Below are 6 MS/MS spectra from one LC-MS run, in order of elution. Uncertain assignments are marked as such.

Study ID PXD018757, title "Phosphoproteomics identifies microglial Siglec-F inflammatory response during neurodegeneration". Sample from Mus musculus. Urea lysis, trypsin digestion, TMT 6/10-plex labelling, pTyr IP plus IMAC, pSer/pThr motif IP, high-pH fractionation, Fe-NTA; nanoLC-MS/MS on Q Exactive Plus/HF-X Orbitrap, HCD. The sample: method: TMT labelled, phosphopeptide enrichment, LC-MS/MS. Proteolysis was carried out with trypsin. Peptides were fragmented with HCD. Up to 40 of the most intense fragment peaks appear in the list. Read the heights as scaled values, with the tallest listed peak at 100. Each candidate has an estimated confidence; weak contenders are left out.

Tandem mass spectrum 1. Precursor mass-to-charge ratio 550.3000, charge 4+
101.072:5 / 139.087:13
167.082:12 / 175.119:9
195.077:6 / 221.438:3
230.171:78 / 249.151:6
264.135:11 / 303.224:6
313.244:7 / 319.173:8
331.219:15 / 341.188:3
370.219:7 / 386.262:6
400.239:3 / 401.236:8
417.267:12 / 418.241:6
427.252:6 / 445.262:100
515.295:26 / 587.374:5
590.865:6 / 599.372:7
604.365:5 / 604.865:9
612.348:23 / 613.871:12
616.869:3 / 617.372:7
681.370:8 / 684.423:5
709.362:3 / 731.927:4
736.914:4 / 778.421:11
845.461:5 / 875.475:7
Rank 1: (tmt)-TNPPTQK(tmt)PPS(ph)PPVSGR
Estimated confidence: 99%
Runners-up: none close
Chemical formula: C88[13C]8H159N24[15N]2O30P
Fragment annotation:
175.119 y1
319.173 y3
418.241 y4
515.295 y5
612.348 y6
331.219 b1
445.262 b2
681.370 y7-98
341.188 y7-98^2
778.421 y8-98
875.475 y9-98
616.869 y10-98^2
427.252 b2-18
604.365 b7-18^2
303.224 a1
417.267 a2
587.374 TQK(tmt) internal
684.423 PTQK(tmt) internal
101.072 imm. Q
230.171 cleaved tag

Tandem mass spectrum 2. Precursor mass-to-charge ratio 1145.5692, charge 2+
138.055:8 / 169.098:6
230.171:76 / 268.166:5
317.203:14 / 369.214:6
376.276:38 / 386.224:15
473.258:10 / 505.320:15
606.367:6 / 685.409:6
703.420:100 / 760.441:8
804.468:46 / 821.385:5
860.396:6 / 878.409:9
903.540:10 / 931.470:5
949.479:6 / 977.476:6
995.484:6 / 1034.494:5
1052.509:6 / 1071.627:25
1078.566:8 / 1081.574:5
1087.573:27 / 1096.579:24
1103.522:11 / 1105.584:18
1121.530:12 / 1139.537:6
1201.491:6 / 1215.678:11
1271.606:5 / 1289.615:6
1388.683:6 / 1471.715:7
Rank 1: (tmt)-SS(ph)SSSSSGVGSPAVTPTEK(tmt)
Estimated confidence: 35%
Runners-up: (tmt)-SSS(ph)SSSSGVGSPAVTPTEK(tmt) [15%]; (tmt)-SSSS(ph)SSSGVGSPAVTPTEK(tmt) [15%]; (tmt)-SSSSS(ph)SSGVGSPAVTPTEK(tmt) [10%]
Positional isomers that this scan does not fully resolve.
Fragment annotation (top candidate):
376.276 y1
505.320 y2
606.367 y3
703.420 y4
804.468 y5
903.540 y6
1071.627 y8
1215.678 y10
317.203 b1
685.409 y4-18
386.224 b2-98
473.258 b3-98
821.385 b7-98
878.409 b8-98
977.476 b9-98
1034.494 b10-98
1121.530 b11-98
1201.491 b11-18
1289.615 b13-98
1388.683 b14-98
1096.579 precursor-98^2
169.098 PA internal
268.166 PAV internal
369.214 PAVT internal
230.171 cleaved tag

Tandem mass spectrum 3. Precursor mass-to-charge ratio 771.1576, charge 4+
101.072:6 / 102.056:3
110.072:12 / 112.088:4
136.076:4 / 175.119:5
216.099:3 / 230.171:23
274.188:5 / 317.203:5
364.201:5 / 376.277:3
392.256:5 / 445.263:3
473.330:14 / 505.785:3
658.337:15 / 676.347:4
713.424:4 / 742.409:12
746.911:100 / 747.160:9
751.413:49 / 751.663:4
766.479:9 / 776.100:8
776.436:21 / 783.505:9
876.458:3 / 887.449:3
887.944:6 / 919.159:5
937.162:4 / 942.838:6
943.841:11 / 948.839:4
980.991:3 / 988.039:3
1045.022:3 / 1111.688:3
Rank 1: (tmt)-SQSGS(ph)PVRYQQETNVSQLPGRPK(tmt)
Estimated confidence: 60%
Runners-up: (tmt)-SQS(ph)GSPVRYQQETNVSQLPGRPK(tmt) [20%]; (tmt)-SQSGSPVRY(ph)QQETNVSQLPGRPK(tmt) [10%]
Positional isomers that this scan does not fully resolve.
Fragment annotation (top candidate):
376.277 y1
473.330 y2
783.505 y5
392.256 y5^2
1111.688 y8
713.424 y11^2
776.100 y18^3
317.203 b1
445.263 b2
766.479 y5-17
658.337 b5-98
505.785 b8-98^2
887.449 b14-98^2
101.072 imm. Q
102.056 imm. E
112.088 imm. R-17
136.076 imm. Y
230.171 cleaved tag
776.436 y18^3 isotope
887.944 b14-98^2 isotope

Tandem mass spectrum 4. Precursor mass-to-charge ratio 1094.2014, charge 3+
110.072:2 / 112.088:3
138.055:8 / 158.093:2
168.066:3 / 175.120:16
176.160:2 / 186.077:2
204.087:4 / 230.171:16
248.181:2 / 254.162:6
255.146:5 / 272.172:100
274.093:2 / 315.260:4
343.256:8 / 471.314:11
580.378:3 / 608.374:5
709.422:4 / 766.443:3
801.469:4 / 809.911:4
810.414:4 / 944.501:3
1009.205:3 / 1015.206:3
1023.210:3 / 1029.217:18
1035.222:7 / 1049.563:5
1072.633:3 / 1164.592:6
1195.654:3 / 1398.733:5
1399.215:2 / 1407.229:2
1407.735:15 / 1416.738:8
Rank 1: (tmt)-LQHTGPADDGATRS(ph)PS(ph)IDSIQK(tmt)DPR
Estimated confidence: 75%
Runners-up: (tmt)-LQHTGPADDGAT(ph)RSPS(ph)IDSIQK(tmt)DPR [10%]; (tmt)-LQHTGPADDGAT(ph)RS(ph)PSIDSIQK(tmt)DPR [5%]
Positional isomers that this scan does not fully resolve.
Fragment annotation (top candidate):
175.120 y1
272.172 y2
1072.633 y7
343.256 b1
471.314 b2
608.374 b3
709.422 b4
766.443 b5
1049.563 b8
1164.592 b9
158.093 y1-17
254.162 y2-18
255.146 y2-17
809.911 b14-98^2
315.260 a1
580.378 a3
110.072 imm. H
112.088 imm. R-17
230.171 cleaved tag
810.414 b14-98^2 isotope

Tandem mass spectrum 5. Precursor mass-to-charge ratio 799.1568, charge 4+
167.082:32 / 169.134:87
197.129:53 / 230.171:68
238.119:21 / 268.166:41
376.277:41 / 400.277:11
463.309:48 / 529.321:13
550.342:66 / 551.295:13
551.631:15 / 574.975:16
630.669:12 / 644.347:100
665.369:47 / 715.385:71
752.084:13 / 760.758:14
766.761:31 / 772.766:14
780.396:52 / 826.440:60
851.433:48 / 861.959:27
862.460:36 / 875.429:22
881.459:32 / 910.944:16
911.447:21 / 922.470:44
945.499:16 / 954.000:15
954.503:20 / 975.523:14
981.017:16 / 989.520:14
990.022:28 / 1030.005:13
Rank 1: (tmt)-GLEDAPS(ph)PSK(tmt)GGDAPSAPVAADDSSK(tmt)
Estimated confidence: 95%
Runners-up: none close
Chemical formula: C124[13C]12H221N31[15N]3O51P
Fragment annotation:
376.277 y1
463.309 y2
550.342 y3
665.369 y4
780.396 y5
851.433 y6
922.470 y7
400.277 b2
529.321 b3
644.347 b4
715.385 b5
875.429 b13^2
910.944 b14^2
881.459 b7-98
826.440 b13-98^2
861.959 b14-98^2
954.000 b16-98^2
989.520 b17-98^2
1030.005 b17-17^2
169.134 PV-28 internal
197.129 PV internal
268.166 APV internal
230.171 cleaved tag
862.460 b14-98^2 isotope
911.447 b14^2 isotope
954.503 b16-98^2 isotope
990.022 b17-98^2 isotope

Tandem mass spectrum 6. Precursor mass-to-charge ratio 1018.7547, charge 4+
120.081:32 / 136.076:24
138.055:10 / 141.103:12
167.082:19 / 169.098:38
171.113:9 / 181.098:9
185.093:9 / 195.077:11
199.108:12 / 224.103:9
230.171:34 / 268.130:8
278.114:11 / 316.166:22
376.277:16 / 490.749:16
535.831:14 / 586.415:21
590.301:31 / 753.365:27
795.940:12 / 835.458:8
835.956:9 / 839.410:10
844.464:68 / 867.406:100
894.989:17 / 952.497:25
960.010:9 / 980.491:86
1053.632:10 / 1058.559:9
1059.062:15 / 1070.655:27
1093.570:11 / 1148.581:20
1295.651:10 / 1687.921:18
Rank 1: (tmt)-SGSEYNLPAFMSLYS(ph)PTETPSGSSTTPSSGRPLK(tmt)
Estimated confidence: 65%
Runners-up: (tmt)-SGSEYNLPAFMS(ph)LYSPTETPSGSSTTPSSGRPLK(tmt) [15%]; (tmt)-SGSEYNLPAFMSLY(ph)SPTETPSGSSTTPSSGRPLK(tmt) [5%]
Positional isomers that this scan does not fully resolve.
Fragment annotation (top candidate):
376.277 y1
586.415 y3
1070.655 y8
535.831 y8^2
795.940 y14^2
1687.921 y15
844.464 y15^2
894.989 y16^2
1058.559 y19^2
590.301 b4
753.365 b5
867.406 b6
980.491 b7
1148.581 b9
1295.651 b10
1053.632 y8-17
835.458 y15-18^2
835.956 y15-17^2
839.410 a6
952.497 a7
141.103 PA-28 internal
167.082 PS-18 internal
169.098 PA internal
171.113 PT-28 internal
181.098 PT-18 internal
185.093 PS internal
199.108 PT internal
278.114 YN internal
316.166 PAF internal
120.081 imm. F
136.076 imm. Y
230.171 cleaved tag
1059.062 y19^2 isotope